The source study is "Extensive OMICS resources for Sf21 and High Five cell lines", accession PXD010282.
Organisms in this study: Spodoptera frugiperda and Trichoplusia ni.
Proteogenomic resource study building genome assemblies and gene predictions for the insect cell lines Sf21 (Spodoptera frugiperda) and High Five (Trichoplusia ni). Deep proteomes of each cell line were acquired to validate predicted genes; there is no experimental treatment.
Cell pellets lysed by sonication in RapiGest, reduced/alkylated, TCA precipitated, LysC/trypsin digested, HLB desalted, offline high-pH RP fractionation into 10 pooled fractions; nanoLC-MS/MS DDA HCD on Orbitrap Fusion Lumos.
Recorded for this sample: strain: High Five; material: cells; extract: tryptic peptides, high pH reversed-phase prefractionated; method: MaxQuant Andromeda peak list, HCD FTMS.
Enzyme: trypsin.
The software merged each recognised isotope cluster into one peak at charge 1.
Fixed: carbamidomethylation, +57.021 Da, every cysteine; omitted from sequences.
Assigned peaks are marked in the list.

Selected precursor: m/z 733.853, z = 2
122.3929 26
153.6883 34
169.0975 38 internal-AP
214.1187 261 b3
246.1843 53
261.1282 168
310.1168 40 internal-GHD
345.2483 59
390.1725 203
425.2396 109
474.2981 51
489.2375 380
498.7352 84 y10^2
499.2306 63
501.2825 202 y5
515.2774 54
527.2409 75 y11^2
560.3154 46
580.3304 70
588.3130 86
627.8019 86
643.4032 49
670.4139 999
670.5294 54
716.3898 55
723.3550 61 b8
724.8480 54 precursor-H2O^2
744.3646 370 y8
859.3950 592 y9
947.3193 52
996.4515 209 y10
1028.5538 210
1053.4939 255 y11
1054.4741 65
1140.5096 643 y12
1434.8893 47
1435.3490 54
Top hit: GGVLSGHDAGDASAPR, fairly confident, 90%
Modifications: none | Formula: C59H95N21O23 | Calculated monoisotopic mass: 1465.6910 Da | Explained intensity: 48% | Bond coverage: 7 of 15 | Species: Trichoplusia ni | Precursor neutral mass: 1465.691 Da | Residues whose order the peaks leave open: G1-V3, A9-D11, A12-R16